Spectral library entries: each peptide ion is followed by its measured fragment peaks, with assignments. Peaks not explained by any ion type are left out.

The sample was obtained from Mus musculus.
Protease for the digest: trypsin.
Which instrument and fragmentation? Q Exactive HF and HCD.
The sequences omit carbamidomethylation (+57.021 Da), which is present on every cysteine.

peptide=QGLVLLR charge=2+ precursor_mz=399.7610
158.092	221	a2
168.076	364	b2-H2O
175.118	999	y1
271.174	191	a3
288.202	352	y2
390.756	429	precursor-H2O^2
500.353	530	y4
613.436	255	y5
670.459	191	y6
Conf.: 99%

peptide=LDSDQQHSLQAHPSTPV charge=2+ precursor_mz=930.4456
215.139	999	y2
229.118	89	b2
235.118	117	internal HP
268.128	276	internal PST-H2O
286.139	185	internal PST
298.175	169	y3-H2O
313.186	283	internal LQA
316.185	198	y3
500.272	381	y5
680.816	172	b12^2
763.852	88	b14-H2O^2
796.359	118	a7
814.375	151	b15-H2O^2
823.387	87	b15^2
824.348	161	b7
911.371	127	b8
1024.460	109	b9
1036.536	130	y10
1152.524	213	b10
1173.599	156	y11
1223.562	402	b11
1360.618	367	b12
Conf.: 99%